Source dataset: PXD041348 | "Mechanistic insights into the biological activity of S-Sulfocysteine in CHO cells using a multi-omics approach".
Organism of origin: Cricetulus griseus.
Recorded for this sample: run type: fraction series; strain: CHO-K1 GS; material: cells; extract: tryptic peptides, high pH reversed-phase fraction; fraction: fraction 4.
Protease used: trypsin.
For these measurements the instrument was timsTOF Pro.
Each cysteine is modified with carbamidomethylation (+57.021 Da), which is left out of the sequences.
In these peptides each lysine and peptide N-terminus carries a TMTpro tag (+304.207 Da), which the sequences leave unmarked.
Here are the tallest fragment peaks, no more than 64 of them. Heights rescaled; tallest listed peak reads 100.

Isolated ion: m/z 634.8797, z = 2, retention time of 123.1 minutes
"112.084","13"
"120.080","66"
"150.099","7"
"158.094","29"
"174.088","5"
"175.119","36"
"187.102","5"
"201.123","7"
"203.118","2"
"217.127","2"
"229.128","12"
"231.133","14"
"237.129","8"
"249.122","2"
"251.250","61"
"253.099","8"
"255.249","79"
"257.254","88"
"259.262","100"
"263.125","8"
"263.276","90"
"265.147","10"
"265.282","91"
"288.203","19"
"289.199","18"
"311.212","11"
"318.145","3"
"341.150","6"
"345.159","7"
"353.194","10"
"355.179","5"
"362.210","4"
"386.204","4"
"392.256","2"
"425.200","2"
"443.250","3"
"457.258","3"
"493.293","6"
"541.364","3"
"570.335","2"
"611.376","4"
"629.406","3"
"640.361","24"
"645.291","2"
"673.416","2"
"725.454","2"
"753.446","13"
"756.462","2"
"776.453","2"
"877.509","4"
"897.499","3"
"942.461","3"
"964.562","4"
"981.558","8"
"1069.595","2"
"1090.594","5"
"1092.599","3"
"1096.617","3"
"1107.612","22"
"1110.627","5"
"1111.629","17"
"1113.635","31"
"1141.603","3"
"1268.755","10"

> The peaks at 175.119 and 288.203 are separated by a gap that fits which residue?
The gap comes to 113.084. The residue that fits is leucine or isoleucine (L/I), residue mass 113.084.

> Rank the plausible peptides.
1) STFLIDLR, very strong

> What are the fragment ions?
F immonium (120.080), y1-17 (158.094), y1 (175.119), y2 (288.203), TFL internal (362.210), y3-17 (386.204), b2 (493.293), b3 (640.361), a4 (725.454), b4 (753.446), y7 (877.509), b6 (981.558), precursor (1268.755)

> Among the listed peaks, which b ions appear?
b2, b3, b4 and b6.

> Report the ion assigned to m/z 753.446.
That's b4 at m/z 753.446, in other words the first 4 residues (STFL), charge 1+.

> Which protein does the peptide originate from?
Procollagen galactosyltransferase 1 (H671_1g2646, A0A061IMD6), residues 729 to 736 (other genes whose proteins hold it: 5).

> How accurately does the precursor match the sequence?
Against the calculated m/z of 634.8803, the error is -1.0 ppm.